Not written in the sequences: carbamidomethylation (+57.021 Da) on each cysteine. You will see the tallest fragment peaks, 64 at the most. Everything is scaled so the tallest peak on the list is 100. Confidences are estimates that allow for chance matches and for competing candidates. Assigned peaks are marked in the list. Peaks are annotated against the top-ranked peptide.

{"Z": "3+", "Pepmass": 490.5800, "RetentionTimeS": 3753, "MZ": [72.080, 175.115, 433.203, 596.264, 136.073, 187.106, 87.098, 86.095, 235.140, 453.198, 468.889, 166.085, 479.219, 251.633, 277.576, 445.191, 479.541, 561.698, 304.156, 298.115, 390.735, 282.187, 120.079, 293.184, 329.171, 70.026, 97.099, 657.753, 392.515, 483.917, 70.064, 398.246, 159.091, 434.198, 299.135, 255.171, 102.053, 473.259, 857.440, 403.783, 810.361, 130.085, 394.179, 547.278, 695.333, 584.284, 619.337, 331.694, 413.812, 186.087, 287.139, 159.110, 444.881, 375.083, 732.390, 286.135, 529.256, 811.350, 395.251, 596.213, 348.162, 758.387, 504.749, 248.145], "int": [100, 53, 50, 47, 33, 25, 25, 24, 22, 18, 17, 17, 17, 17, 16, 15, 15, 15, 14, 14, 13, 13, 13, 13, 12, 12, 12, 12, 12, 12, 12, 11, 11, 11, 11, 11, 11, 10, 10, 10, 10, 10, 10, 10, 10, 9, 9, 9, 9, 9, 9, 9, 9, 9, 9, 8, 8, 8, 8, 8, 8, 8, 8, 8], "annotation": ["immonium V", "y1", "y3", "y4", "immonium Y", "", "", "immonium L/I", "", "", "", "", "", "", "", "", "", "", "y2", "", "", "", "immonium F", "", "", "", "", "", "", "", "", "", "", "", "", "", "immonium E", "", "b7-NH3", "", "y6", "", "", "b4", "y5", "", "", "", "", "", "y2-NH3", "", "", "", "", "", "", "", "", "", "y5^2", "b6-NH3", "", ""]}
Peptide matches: {"FEK[+43.0058]VLDVYEER": "tentative", "[+43.0058]-FEKVLDVYEER": "doubtful"}
The fragments leave the site open.
Measured neutral mass: 1468.718 Da

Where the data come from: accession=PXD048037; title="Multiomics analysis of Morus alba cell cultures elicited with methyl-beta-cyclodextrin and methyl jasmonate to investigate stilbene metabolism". Taxon: Morus alba. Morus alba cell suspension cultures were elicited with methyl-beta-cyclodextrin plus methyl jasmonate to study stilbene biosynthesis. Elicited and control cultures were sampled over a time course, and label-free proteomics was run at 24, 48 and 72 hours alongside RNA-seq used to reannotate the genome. Conditions of this sample: material: suspension culture cells; extract: total protein, phenol extraction, tryptic digest. Digestion protease: trypsin. Fragment spectra were generated by CID and measured on 6550 iFunnel Q-TOF LC/MS.